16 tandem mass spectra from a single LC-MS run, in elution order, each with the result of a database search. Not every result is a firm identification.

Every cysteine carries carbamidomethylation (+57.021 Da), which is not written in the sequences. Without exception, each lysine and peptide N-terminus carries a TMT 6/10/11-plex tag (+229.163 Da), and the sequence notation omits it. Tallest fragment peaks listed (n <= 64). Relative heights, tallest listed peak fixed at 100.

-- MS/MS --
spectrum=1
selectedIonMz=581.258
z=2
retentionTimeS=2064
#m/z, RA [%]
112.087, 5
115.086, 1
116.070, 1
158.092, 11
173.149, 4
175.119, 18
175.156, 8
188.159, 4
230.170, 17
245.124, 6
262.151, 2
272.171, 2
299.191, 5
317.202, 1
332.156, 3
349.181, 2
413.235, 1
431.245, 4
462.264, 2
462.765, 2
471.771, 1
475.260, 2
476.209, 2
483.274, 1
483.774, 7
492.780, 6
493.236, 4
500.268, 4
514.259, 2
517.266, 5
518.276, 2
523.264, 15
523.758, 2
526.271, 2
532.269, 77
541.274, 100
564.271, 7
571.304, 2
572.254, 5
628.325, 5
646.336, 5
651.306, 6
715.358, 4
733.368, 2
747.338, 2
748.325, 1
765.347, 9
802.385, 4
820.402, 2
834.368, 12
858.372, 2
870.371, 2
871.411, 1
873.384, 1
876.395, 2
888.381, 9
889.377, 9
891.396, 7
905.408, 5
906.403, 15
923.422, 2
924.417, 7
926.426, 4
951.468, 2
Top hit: S(ph)NSAGSSSR
Confidence in the match: very likely, 95%
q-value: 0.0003
Organism: Chlamydomonas reinhardtii
Peak annotations: [(112.09, "imm R-NH3"), (158.09, "y1-NH3"), (175.12, "y1"), (230.17, "tag ion"), (245.12, "y2-NH3"), (262.15, "y2"), (332.16, "y3-NH3"), (349.18, "y3"), (413.24, "b2-H3PO4"), (476.21, "y5-NH3"), (493.24, "y5"), (500.27, "b3-H3PO4"), (532.27, "precursor-H3PO4^2"), (564.27, "y6"), (571.30, "b4-H3PO4"), (572.25, "precursor-H2O^2"), (628.33, "b5-H3PO4"), (651.31, "y7"), (715.36, "b6-H3PO4"), (747.34, "y8-H2O"), (748.33, "y8-NH3"), (765.35, "y8"), (802.39, "b7-H3PO4")]

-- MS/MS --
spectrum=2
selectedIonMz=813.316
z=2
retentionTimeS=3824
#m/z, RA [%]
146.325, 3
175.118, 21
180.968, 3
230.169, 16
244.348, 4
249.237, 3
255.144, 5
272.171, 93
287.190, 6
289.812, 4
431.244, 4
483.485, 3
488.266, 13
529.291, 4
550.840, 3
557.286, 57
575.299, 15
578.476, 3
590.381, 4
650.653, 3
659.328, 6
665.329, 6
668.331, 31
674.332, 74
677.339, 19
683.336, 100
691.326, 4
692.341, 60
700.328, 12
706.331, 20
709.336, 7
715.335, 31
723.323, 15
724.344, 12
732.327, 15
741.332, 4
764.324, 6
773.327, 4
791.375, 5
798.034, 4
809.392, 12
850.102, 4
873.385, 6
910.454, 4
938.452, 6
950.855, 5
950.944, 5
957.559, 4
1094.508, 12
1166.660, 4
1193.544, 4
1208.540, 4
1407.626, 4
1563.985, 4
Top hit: GGSGS(ph)PSGGM(ox)SS(ph)PR
Confidence in the match: likely, 65%
Other candidates: GGSGSPS(ph)GGM(ox)SS(ph)PR - long shot, 10%
Peak annotations, assuming the first: [(175.12, "y1"), (230.17, "tag ion"), (255.14, "y2-NH3"), (272.17, "y2"), (287.19, "b1"), (431.24, "b3"), (488.27, "b4"), (557.29, "b5-H3PO4"), (764.32, "precursor-H3PO4^2"), (873.39, "y9-H3PO4")]

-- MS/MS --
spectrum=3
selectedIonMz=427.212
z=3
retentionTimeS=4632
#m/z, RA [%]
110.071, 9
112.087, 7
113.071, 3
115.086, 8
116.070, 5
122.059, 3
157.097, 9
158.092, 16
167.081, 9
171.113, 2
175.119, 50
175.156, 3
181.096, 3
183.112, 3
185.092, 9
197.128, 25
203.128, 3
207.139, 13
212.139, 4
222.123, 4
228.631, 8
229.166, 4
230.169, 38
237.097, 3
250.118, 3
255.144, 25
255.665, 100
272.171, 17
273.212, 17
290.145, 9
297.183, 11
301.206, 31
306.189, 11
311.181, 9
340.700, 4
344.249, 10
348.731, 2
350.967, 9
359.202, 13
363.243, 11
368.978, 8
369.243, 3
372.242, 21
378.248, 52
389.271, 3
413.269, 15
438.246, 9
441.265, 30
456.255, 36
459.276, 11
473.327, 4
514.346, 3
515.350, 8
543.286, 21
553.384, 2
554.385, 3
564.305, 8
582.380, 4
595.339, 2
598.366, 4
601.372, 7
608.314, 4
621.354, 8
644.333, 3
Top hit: AAS(ph)PTSPSPR
Confidence in the match: likely, 75%
Other candidates: AASPT(ph)SPSPR - long shot, 20%
Organism: Chlamydomonas reinhardtii
Peak annotations, assuming the first: [(112.09, "imm R-NH3"), (158.09, "y1-NH3"), (175.12, "y1"), (228.63, "y4^2"), (230.17, "tag ion"), (255.14, "y2-NH3"), (272.17, "y2"), (273.21, "a1"), (301.21, "b1"), (344.25, "a2"), (359.20, "y3"), (372.24, "b2"), (438.25, "y4-H2O"), (441.27, "b3-H3PO4"), (456.26, "y4"), (543.29, "y5"), (644.33, "y6")]

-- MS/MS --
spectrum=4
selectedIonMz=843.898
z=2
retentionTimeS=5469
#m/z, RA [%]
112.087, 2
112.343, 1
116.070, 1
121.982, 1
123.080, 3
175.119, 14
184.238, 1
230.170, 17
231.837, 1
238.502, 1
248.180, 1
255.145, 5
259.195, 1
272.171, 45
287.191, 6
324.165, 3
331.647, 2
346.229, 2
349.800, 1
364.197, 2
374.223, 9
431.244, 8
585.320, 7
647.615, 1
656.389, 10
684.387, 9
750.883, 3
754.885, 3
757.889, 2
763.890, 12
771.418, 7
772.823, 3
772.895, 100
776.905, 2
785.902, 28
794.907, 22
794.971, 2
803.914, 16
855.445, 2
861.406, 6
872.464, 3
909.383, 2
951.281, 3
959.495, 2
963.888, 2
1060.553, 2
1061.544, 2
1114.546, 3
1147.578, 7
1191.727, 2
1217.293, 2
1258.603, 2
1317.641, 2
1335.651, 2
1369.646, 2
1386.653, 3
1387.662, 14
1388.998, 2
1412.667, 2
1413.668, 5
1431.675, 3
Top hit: GSGPGVSTSTSTS(ph)PR
Confidence in the match: very likely, 95%
Organism: Chlamydomonas reinhardtii
Peak annotations: [(112.09, "imm R-NH3"), (175.12, "y1"), (230.17, "tag ion"), (255.15, "y2-NH3"), (259.20, "a1"), (272.17, "y2"), (287.19, "b1"), (346.23, "a2"), (374.22, "b2"), (431.24, "b3"), (585.32, "b5"), (656.39, "a6"), (684.39, "b6"), (771.42, "b7"), (794.91, "precursor-H3PO4^2"), (872.46, "b8"), (959.50, "b9"), (1060.55, "b10"), (1147.58, "b11"), (1317.64, "b13-H3PO4")]

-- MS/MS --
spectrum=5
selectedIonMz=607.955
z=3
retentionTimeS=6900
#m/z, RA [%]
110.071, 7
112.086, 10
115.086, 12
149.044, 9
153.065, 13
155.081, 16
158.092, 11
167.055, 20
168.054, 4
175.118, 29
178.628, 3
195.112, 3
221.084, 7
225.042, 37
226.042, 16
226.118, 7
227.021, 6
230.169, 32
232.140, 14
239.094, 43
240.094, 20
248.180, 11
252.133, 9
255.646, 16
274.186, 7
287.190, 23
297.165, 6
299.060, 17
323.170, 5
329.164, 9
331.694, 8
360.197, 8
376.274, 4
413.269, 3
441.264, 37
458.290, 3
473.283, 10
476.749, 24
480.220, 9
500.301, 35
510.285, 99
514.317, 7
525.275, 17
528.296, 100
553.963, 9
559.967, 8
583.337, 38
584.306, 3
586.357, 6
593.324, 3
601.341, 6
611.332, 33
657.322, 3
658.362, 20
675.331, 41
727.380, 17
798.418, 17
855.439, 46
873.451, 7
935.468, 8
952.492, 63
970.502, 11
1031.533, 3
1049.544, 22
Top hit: GPGSM(ox)PPGAS(ph)GQLQGR
Confidence in the match: near certain, 99%
Organism: Chlamydomonas reinhardtii
Peak annotations: [(112.09, "imm R-NH3"), (155.08, "PG internal"), (158.09, "y1-NH3"), (175.12, "y1"), (195.11, "PP internal"), (226.12, "PGA internal"), (230.17, "tag ion"), (232.14, "y2"), (252.13, "PPG internal"), (287.19, "b1"), (323.17, "PPGA internal"), (360.20, "y3"), (413.27, "a3"), (441.26, "b3"), (473.28, "y4"), (476.75, "y10-H3PO4^2"), (500.30, "a4"), (510.29, "b4-H2O"), (525.28, "y11-H3PO4^2"), (528.30, "b4"), (601.34, "y5"), (611.33, "b5-CH4SO"), (657.32, "b5-H2O"), (658.36, "y6"), (675.33, "b5"), (727.38, "y7-H3PO4"), (798.42, "y8-H3PO4"), (855.44, "y9-H3PO4"), (952.49, "y10-H3PO4"), (1049.54, "y11-H3PO4")]

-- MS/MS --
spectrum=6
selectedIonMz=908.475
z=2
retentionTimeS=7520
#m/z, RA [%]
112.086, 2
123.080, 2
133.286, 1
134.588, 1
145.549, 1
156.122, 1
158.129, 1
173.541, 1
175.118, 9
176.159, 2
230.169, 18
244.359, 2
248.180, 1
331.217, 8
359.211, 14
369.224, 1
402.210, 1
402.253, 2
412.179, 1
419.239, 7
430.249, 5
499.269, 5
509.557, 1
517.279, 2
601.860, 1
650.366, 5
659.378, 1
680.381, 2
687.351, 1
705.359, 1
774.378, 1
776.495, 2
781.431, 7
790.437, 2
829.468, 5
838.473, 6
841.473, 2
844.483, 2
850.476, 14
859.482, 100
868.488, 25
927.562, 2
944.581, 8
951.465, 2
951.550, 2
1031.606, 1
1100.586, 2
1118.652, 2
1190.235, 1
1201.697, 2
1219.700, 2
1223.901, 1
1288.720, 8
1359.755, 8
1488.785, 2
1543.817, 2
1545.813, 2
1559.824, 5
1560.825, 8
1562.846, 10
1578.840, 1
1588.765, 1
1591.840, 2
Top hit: EAST(ph)SSPAKPFR
Confidence in the match: toss-up, 40%
Other candidates: EAS(ph)TSSPAKPFR - long shot, 35%; EASTSS(ph)PAKPFR - long shot, 20%
Organism: Chlamydomonas reinhardtii
Peak annotations, assuming the first: [(112.09, "imm R-NH3"), (175.12, "y1"), (230.17, "tag ion"), (331.22, "a1"), (359.21, "b1"), (402.21, "y3-NH3"), (402.25, "a2"), (419.24, "y3"), (430.25, "b2"), (499.27, "b3-H2O"), (517.28, "b3"), (650.37, "b9-H3PO4^2"), (680.38, "y11-H3PO4^2"), (687.35, "b5-H3PO4"), (774.38, "b6-H3PO4"), (776.50, "y4"), (859.48, "precursor-H3PO4^2"), (927.56, "y6-NH3"), (944.58, "y6"), (1031.61, "y7"), (1118.65, "y8"), (1201.70, "y9-H3PO4"), (1288.72, "y10-H3PO4"), (1359.76, "y11-H3PO4")]

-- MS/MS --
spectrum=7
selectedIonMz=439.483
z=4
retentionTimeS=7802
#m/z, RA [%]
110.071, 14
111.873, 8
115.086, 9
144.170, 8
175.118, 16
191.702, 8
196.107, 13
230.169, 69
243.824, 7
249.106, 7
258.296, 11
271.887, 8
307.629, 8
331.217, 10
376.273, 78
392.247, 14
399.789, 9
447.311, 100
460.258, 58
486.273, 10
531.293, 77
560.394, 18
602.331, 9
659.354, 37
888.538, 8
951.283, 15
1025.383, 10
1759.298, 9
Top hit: TEAAGASGGS(ph)PLAK
Confidence in the match: very likely, 95%
Organism: Chlamydomonas reinhardtii
Peak annotations: [(230.17, "tag ion"), (331.22, "b1"), (376.27, "y1"), (392.25, "y6-H3PO4^2"), (447.31, "y2"), (460.26, "b2"), (531.29, "b3"), (560.39, "y3"), (602.33, "b4"), (659.35, "b5")]

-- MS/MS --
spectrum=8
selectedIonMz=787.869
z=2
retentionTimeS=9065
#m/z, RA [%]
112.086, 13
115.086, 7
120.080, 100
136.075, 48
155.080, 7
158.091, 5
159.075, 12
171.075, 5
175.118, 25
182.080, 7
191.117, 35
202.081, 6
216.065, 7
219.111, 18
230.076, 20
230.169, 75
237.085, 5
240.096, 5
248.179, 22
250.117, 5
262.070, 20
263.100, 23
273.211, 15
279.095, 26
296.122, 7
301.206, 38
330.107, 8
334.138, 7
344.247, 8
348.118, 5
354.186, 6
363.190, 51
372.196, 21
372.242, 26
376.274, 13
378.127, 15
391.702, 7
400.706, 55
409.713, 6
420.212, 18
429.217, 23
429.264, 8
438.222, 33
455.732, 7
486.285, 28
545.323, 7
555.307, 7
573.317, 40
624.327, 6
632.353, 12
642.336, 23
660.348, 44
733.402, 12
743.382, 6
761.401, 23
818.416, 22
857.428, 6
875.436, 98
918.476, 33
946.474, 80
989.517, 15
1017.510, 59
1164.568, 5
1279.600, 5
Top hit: AAGGSSTGGAAFDNY
Confidence in the match: near certain, 99%
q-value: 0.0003
Organism: Chlamydomonas reinhardtii
Peak annotations: [(120.08, "imm F"), (136.08, "imm Y"), (159.08, "TG internal"), (182.08, "y1"), (191.12, "AF-CO internal"), (202.08, "GGS internal"), (219.11, "AF internal"), (230.08, "DN internal"), (230.17, "tag ion"), (263.10, "FD internal"), (273.21, "a1"), (279.10, "y2-NH3"), (296.12, "y2"), (301.21, "b1"), (334.14, "AFD internal"), (344.25, "a2"), (372.24, "b2"), (429.26, "b3"), (486.29, "b4"), (545.32, "a5"), (555.31, "b5-H2O"), (573.32, "b5"), (632.35, "a6"), (642.34, "b6-H2O"), (660.35, "b6"), (733.40, "a7"), (743.38, "b7-H2O"), (761.40, "b7"), (818.42, "b8"), (857.43, "b9-H2O"), (875.44, "b9"), (918.48, "a10"), (946.47, "b10"), (989.52, "a11"), (1017.51, "b11"), (1164.57, "b12"), (1279.60, "b13")]

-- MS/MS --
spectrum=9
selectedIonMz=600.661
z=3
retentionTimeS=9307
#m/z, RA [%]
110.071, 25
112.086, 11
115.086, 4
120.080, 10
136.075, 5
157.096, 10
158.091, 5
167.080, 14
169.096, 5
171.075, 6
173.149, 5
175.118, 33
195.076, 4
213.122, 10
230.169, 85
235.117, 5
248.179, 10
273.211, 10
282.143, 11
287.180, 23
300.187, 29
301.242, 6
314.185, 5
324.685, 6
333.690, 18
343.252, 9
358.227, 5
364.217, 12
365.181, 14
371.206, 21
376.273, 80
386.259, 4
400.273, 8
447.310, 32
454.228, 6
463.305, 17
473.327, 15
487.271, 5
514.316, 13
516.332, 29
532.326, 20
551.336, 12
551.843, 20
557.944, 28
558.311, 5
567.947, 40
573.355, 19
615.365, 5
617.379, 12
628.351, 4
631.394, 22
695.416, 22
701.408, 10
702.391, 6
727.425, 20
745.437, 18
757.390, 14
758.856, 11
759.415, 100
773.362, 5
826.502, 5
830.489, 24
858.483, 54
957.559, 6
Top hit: LGNSTGVVGATS(ph)AK
Confidence in the match: very likely, 90%
Other candidates: LGNSTGVVGAT(ph)SAK - long shot, 5%
Peak annotations, assuming the first: [(230.17, "tag ion"), (343.25, "b1"), (376.27, "y1"), (400.27, "b2"), (447.31, "y2"), (514.32, "b3"), (516.33, "y3-H3PO4"), (617.38, "y4-H3PO4"), (702.39, "b5"), (745.44, "y6-H3PO4"), (759.42, "b6"), (830.49, "a7"), (858.48, "b7"), (957.56, "b8")]

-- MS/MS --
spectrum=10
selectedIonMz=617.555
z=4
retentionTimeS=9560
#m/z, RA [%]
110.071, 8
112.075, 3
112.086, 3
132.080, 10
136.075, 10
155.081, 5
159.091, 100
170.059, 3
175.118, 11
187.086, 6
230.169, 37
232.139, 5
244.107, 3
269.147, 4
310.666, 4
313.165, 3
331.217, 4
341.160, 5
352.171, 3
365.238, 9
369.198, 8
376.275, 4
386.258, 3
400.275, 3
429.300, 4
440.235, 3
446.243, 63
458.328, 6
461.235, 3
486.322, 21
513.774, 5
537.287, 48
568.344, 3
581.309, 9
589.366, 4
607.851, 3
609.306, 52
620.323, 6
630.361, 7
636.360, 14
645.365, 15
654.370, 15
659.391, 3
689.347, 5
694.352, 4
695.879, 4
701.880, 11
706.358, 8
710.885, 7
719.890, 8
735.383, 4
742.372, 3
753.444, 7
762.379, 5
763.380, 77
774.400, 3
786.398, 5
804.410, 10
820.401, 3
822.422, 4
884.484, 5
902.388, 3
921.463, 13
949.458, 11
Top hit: TDYPGWMGAKPST(ph)PAHGR
Confidence in the match: near certain, 98%
Organism: Chlamydomonas reinhardtii
Peak annotations: [(110.07, "imm H"), (112.09, "imm R-NH3"), (136.08, "imm Y"), (155.08, "PG internal"), (159.09, "imm W"), (175.12, "y1"), (230.17, "tag ion"), (232.14, "y2"), (244.11, "GW internal"), (269.15, "y5^2"), (310.67, "y6-H3PO4^2"), (331.22, "b1"), (341.16, "PGW internal"), (352.17, "y3-NH3"), (369.20, "y3"), (429.30, "AK internal"), (440.24, "y4"), (446.24, "b2"), (486.32, "GAK internal"), (537.29, "y5"), (581.31, "a3"), (609.31, "b3"), (620.32, "y6-H3PO4"), (645.37, "y11-H3PO4^2"), (694.35, "y11^2"), (706.36, "b4"), (710.89, "y12-H3PO4^2"), (735.38, "a5"), (763.38, "b5"), (774.40, "b10-H2O^2"), (804.41, "y8-H3PO4"), (902.39, "y8"), (921.46, "a6"), (949.46, "b6")]

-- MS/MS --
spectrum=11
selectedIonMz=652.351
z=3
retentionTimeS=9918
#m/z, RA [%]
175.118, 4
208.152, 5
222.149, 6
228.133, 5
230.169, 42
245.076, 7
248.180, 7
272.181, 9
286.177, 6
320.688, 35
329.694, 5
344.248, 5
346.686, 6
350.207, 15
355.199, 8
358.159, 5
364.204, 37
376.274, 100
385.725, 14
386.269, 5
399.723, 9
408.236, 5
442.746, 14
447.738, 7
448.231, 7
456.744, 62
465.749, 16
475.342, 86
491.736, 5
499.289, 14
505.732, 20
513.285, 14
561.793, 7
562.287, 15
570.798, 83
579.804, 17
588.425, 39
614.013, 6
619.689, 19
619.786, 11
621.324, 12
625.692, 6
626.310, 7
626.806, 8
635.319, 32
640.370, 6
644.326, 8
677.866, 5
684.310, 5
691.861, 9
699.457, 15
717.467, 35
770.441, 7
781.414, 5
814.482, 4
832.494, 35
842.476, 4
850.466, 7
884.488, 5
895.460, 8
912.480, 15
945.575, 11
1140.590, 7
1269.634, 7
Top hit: RGQS(ph)SANLDELVK
Confidence in the match: likely, 70%
Other candidates: RGQSS(ph)ANLDELVK - long shot, 30%
Organism: Chlamydomonas reinhardtii
Peak annotations, assuming the first: [(222.15, "b2^2"), (228.13, "NL internal"), (230.17, "tag ion"), (245.08, "DE internal"), (286.18, "b3^2"), (320.69, "b4-H3PO4^2"), (358.16, "LDE internal"), (364.20, "b5-H3PO4^2"), (376.27, "y1"), (386.27, "b1"), (399.72, "b6-H3PO4^2"), (408.24, "y5-NH3^2"), (456.74, "b7-H3PO4^2"), (475.34, "y2"), (505.73, "b7^2"), (513.29, "b8-H3PO4^2"), (570.80, "b9-H3PO4^2"), (588.43, "y3"), (619.69, "precursor-H3PO4^3"), (619.79, "b9^2"), (635.32, "b10-H3PO4^2"), (640.37, "b4-H3PO4"), (684.31, "b10^2"), (691.86, "b11-H3PO4^2"), (699.46, "y4-H2O"), (717.47, "y4"), (814.48, "y5-H2O"), (832.49, "y5"), (912.48, "b7-H3PO4"), (945.58, "y6"), (1140.59, "b9-H3PO4"), (1269.63, "b10-H3PO4")]

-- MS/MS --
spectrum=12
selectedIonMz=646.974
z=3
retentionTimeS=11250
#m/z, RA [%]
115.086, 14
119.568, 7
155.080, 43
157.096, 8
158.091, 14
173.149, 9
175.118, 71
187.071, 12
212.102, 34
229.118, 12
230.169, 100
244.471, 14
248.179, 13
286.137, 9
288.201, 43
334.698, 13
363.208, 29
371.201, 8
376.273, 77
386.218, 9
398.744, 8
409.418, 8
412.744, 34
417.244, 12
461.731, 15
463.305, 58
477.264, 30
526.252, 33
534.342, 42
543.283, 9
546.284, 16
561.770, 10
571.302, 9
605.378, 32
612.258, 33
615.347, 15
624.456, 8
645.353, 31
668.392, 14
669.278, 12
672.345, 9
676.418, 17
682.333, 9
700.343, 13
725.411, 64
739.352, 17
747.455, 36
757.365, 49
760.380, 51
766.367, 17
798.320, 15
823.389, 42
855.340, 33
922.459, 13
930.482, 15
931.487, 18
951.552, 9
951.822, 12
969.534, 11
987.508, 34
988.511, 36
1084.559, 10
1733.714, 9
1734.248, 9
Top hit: SS(ph)GAGEGPGGLDVEELR
Confidence in the match: likely, 75%
Other candidates: S(ph)SGAGEGPGGLDVEELR - long shot, 25%
Organism: Chlamydomonas reinhardtii
Peak annotations, assuming the first: [(158.09, "y1-NH3"), (175.12, "y1"), (212.10, "GPG internal"), (230.17, "tag ion"), (286.14, "GLD internal"), (288.20, "y2"), (386.22, "b2-H3PO4"), (417.24, "y3"), (546.28, "y4"), (612.26, "b4"), (645.35, "y5"), (669.28, "b5"), (700.34, "b6-H3PO4"), (757.37, "b7-H3PO4"), (760.38, "y6"), (798.32, "b6"), (855.34, "b7"), (930.48, "y8"), (931.49, "y8+i"), (987.51, "y9"), (988.51, "y9+i"), (1084.56, "y10")]

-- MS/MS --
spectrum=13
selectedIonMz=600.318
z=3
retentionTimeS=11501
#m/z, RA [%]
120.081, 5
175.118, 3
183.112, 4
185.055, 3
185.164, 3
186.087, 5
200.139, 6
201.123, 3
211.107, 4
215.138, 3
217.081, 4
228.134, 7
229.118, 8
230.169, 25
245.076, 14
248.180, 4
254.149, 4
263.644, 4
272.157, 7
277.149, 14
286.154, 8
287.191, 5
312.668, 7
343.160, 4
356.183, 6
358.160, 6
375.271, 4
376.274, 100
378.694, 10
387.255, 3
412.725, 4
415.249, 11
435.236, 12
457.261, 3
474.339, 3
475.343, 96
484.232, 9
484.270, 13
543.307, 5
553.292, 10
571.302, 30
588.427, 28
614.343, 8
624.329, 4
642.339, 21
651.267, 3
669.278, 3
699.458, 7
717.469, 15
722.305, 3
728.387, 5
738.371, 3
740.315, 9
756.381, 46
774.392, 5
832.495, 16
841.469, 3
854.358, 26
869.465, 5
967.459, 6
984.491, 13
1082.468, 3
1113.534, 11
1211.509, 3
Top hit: GQS(ph)SANLDELVK
Confidence in the match: very likely, 95%
Organism: Chlamydomonas reinhardtii
Peak annotations: [(186.09, "AN internal"), (200.14, "NL-CO internal"), (201.12, "LD-CO internal"), (217.08, "DE-CO internal"), (228.13, "NL internal"), (229.12, "LD internal"), (230.17, "tag ion"), (245.08, "DE internal"), (287.19, "b1"), (343.16, "NLD internal"), (358.16, "LDE internal"), (376.27, "y1"), (387.26, "a2"), (415.25, "b2"), (475.34, "y2"), (484.27, "b3-H3PO4"), (571.30, "b4-H3PO4"), (588.43, "y3"), (642.34, "b5-H3PO4"), (651.27, "b4-H2O"), (669.28, "b4"), (699.46, "y4-H2O"), (717.47, "y4"), (722.31, "b5-H2O"), (740.32, "b5"), (756.38, "b6-H3PO4"), (832.50, "y5"), (854.36, "b6"), (869.47, "b7-H3PO4"), (984.49, "b8-H3PO4"), (1082.47, "b8"), (1113.53, "b9-H3PO4"), (1211.51, "b9")]

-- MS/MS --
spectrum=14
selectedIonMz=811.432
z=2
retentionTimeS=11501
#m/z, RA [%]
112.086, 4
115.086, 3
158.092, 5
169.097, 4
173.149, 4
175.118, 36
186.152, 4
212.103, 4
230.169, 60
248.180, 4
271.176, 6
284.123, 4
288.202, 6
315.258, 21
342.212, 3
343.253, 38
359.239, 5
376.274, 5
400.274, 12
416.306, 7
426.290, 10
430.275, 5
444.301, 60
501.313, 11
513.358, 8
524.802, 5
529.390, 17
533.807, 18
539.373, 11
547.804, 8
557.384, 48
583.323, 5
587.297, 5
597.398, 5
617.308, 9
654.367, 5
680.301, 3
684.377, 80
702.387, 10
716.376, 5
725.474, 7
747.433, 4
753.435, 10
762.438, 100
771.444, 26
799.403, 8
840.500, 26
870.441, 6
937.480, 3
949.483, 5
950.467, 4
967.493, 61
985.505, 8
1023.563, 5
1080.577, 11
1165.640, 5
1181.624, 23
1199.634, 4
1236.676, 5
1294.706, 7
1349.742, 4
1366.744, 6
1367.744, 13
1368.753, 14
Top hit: LTLPADGGS(ph)AAALR
Confidence in the match: near certain, 99%
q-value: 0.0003
Organism: Chlamydomonas reinhardtii
Peak annotations: [(112.09, "imm R-NH3"), (158.09, "y1-NH3"), (169.10, "PA internal"), (175.12, "y1"), (230.17, "tag ion"), (271.18, "y2-NH3"), (284.12, "PAD internal"), (288.20, "y2"), (315.26, "a1"), (342.21, "y3-NH3"), (343.25, "b1"), (359.24, "y3"), (416.31, "a2"), (426.29, "b2-H2O"), (430.28, "y4"), (444.30, "b2"), (501.31, "y5"), (529.39, "a3"), (539.37, "b3-H2O"), (557.38, "b3"), (684.38, "y8-H3PO4"), (725.47, "b5"), (762.44, "precursor-H3PO4^2"), (799.40, "y9-H3PO4"), (840.50, "b6"), (870.44, "y10-H3PO4"), (967.49, "y11-H3PO4"), (1023.56, "b9-H3PO4"), (1080.58, "y12-H3PO4"), (1165.64, "b11-H3PO4"), (1181.62, "y13-H3PO4"), (1236.68, "b12-H3PO4")]

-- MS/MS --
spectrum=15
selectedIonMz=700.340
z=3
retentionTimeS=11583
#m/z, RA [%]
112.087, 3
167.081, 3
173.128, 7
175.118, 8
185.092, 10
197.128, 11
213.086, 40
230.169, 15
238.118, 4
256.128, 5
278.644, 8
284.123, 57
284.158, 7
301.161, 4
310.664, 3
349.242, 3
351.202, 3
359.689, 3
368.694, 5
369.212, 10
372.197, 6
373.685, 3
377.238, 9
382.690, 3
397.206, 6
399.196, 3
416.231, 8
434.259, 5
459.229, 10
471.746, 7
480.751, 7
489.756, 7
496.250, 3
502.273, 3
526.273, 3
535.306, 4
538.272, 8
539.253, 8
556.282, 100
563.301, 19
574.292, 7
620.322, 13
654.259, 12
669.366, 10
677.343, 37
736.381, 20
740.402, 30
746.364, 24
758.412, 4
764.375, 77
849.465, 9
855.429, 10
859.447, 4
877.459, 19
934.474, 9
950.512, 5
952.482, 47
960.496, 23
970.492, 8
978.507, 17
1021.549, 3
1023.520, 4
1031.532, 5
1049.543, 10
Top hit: FGEGGSLTAPDALPSAGS(ph)R
Confidence in the match: very likely, 90%
Other candidates: FGEGGSLTAPDALPS(ph)AGSR - long shot, 10%
Organism: Chlamydomonas reinhardtii
Peak annotations, assuming the first: [(112.09, "imm R-NH3"), (167.08, "PS-H2O internal"), (175.12, "y1"), (185.09, "PS internal"), (213.09, "PD internal"), (230.17, "tag ion"), (238.12, "PSA-H2O internal"), (256.13, "PSA internal"), (278.64, "y6-H3PO4^2"), (284.12, "APD internal"), (301.16, "y3-H3PO4"), (349.24, "a1"), (369.21, "ALPS internal"), (372.20, "y4-H3PO4"), (377.24, "b1"), (397.21, "PDAL internal"), (434.26, "b2"), (459.23, "y5-H3PO4"), (535.31, "a3"), (556.28, "y6-H3PO4"), (563.30, "b3"), (620.32, "b4"), (654.26, "y6"), (669.37, "y7-H3PO4"), (677.34, "b5"), (736.38, "a6"), (740.40, "y8-H3PO4"), (746.36, "b6-H2O"), (764.38, "b6"), (849.47, "a7"), (855.43, "y9-H3PO4"), (859.45, "b7-H2O"), (877.46, "b7"), (950.51, "a8"), (952.48, "y10-H3PO4"), (960.50, "b8-H2O"), (978.51, "b8"), (1021.55, "a9"), (1023.52, "y11-H3PO4"), (1031.53, "b9-H2O"), (1049.54, "b9")]

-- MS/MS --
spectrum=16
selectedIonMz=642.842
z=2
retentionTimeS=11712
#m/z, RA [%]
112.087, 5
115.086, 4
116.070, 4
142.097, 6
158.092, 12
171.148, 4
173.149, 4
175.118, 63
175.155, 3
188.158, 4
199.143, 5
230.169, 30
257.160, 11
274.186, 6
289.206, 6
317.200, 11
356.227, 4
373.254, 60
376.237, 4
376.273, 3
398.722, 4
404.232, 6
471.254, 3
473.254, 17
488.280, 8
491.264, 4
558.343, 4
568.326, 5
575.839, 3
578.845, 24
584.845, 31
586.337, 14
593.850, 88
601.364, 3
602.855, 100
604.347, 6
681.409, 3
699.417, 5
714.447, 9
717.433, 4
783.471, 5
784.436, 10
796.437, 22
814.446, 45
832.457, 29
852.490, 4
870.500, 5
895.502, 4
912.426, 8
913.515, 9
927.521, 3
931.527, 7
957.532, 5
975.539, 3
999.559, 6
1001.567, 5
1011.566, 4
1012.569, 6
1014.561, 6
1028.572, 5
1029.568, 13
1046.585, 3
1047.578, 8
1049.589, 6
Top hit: SSS(ph)LLDVVR
Confidence in the match: near certain, 99%
Organism: Chlamydomonas reinhardtii
Peak annotations: [(112.09, "imm R-NH3"), (158.09, "y1-NH3"), (171.15, "VV-CO internal"), (175.12, "y1"), (199.14, "VV internal"), (230.17, "tag ion"), (257.16, "y2-NH3"), (274.19, "y2"), (289.21, "a1"), (317.20, "b1"), (356.23, "y3-NH3"), (373.25, "y3"), (376.24, "a2"), (404.23, "b2"), (471.25, "y4-NH3"), (473.25, "b3-H3PO4"), (488.28, "y4"), (586.34, "b4-H3PO4"), (593.85, "precursor-H3PO4^2"), (601.36, "y5"), (699.42, "b5-H3PO4"), (714.45, "y6"), (783.47, "y7-H3PO4"), (814.45, "b6-H3PO4"), (870.50, "y8-H3PO4"), (912.43, "b6"), (913.52, "b7-H3PO4")]

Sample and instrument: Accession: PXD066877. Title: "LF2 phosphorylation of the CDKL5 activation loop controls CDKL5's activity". Taxon: Chlamydomonas reinhardtii. Sample details: method: TMT 6-plex, Q Exactive Plus. The proteins had been digested by trypsin. Fragmentation method: HCD.